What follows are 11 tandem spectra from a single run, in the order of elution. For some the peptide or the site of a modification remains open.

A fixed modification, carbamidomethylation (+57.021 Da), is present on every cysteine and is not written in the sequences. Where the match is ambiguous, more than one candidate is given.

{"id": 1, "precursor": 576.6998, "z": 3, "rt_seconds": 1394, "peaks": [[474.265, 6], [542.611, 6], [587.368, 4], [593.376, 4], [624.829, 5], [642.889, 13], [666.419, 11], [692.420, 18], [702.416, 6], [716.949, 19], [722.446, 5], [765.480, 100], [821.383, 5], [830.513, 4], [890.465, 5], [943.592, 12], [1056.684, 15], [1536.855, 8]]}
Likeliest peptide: VVPTFKILKDNKVVK [very high]
Annotated peaks: y6 at 702.42, y7 at 830.51, y8 at 943.59, y9 at 1056.68, y11++ at 666.42, y12++ at 716.95, y13++ at 765.48, b12++ at 692.42

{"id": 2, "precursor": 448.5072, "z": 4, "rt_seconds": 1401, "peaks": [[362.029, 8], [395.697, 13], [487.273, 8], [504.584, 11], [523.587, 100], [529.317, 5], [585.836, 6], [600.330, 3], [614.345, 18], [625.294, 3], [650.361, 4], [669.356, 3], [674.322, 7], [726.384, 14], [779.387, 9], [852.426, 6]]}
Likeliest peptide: LLLDDLKKSDYPSKR [low]
Annotated peaks: y5 at 650.36, y7 at 852.43, y12++ at 726.38

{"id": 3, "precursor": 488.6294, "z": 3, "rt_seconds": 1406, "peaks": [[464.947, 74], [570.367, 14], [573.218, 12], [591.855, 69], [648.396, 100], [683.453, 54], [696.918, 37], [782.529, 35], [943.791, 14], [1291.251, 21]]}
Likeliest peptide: APLGQNTVLLRGPK [high]
Annotated peaks: y5 at 570.37, y6 at 683.45, y7 at 782.53, y11++ at 591.86, y12++ at 648.40, y13++ at 696.92, y13+++ at 464.95

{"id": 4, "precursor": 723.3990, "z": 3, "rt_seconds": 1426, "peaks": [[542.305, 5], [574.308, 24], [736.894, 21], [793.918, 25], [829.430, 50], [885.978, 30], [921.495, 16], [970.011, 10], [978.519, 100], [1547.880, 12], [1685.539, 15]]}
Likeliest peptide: VINALANPIDGRGKISASESR [high]
Annotated peaks: y11++ at 574.31, y14++ at 736.89, y15++ at 793.92, y16++ at 829.43, y17++ at 885.98, y18++ at 921.50, y19++ at 978.52, y19-NH3++ at 970.01

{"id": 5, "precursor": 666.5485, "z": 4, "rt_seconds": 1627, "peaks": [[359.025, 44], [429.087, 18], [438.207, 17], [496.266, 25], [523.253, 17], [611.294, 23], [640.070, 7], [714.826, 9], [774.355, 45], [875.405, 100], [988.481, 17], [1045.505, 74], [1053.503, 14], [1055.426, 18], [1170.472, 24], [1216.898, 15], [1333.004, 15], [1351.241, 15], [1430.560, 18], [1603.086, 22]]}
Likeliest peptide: STDFQERESYDM[Oxidation]LGITYDSHPR [high]
Annotated peaks: y4 at 496.27, y5 at 611.29, y6 at 774.36, y7 at 875.41, y7++ at 438.21, y8 at 988.48, y9 at 1045.51, y9++ at 523.25

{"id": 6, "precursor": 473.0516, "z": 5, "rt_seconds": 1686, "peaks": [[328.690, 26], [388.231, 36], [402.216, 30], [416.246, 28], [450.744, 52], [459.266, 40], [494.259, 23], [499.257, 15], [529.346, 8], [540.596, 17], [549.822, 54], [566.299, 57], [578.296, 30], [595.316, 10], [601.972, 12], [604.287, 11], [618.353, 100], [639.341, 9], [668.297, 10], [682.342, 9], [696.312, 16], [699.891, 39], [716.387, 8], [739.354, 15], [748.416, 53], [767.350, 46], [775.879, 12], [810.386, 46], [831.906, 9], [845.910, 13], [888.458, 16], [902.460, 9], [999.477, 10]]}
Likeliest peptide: VAFDRGGYPYHGRIEALAAAAR [high]
Annotated peaks: y4 at 388.23, y5 at 459.27, y11++ at 549.82, y12++ at 618.35, y13++ at 699.89, y14++ at 748.42, b19+++ at 682.34

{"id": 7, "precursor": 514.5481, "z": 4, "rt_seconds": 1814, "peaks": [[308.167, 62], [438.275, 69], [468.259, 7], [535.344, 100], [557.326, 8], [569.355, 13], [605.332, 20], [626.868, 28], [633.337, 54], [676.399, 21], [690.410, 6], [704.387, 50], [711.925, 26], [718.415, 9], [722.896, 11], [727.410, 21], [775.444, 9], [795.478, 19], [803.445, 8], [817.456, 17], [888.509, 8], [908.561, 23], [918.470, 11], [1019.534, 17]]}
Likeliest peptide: VHAPEVAVDTKIFLPPPPK [very high]
Annotated peaks: y4 at 438.28, y7 at 795.48, y8 at 908.56, y10++ at 569.36, y11++ at 626.87, y12++ at 676.40, y13++ at 711.93, b3 at 308.17, b6 at 633.34, b8 at 803.45, b9 at 918.47, b10 at 1019.53, b13++ at 704.39, y15-NH3++ at 817.46, a8 at 775.44

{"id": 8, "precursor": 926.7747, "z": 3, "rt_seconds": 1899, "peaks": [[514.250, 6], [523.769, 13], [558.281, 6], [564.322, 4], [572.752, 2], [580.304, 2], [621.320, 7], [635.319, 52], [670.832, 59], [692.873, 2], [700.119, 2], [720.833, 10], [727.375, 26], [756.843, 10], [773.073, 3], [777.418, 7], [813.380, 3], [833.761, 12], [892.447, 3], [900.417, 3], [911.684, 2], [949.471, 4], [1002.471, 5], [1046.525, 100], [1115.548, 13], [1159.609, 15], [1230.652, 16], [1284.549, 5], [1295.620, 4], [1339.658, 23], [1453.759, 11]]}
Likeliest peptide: not identified

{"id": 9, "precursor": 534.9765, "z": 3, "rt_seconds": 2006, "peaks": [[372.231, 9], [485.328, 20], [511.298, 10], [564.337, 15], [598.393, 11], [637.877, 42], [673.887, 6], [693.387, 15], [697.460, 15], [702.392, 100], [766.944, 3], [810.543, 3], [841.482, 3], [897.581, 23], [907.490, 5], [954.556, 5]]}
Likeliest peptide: AKEFGVIDRILWR [high]
Annotated peaks: y5++ at 372.23, y9++ at 564.34, y10++ at 637.88, y11++ at 702.39, y12+++ at 511.30, y6-NH3 at 841.48, y7-NH3 at 954.56, y11-H2O++ at 693.39

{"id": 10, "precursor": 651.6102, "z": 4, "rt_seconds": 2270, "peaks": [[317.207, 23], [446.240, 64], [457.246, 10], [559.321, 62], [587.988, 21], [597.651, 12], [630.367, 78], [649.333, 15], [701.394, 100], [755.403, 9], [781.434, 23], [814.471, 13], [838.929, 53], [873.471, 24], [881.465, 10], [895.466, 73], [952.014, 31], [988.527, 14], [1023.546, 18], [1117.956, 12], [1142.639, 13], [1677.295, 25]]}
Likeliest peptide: DNKVVKEVTGAKYEDLLAAIEAAR [high]
Annotated peaks: y4 at 446.24, y5 at 559.32, y6 at 630.37, y7 at 701.39, y8 at 814.47, y17+++ at 597.65, b4 at 457.25, b15++ at 838.93, b16++ at 895.47, b17++ at 952.01

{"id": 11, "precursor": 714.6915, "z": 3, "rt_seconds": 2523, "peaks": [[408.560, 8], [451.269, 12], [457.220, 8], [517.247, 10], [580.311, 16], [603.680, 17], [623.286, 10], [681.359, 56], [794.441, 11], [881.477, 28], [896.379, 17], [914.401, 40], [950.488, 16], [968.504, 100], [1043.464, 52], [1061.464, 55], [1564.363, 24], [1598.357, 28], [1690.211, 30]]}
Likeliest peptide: FVNHVDDSFISSLTELYR [high]
Annotated peaks: y3 at 451.27, y4 at 580.31, y5 at 681.36, y6 at 794.44, y7 at 881.48, y8 at 968.50, b8 at 914.40, b9 at 1061.46, y8-H2O at 950.49, b9-H2O at 1043.46

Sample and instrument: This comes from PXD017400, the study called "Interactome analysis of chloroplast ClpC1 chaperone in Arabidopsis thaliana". This one is from Arabidopsis thaliana. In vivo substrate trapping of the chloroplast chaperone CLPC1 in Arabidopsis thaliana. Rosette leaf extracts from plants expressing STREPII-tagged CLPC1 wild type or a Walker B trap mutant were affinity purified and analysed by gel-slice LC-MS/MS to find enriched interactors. Conditions of this sample: material: rosette leaf, StrepTactin affinity eluate. Protein digestion was performed with trypsin. The data come from Q Exactive.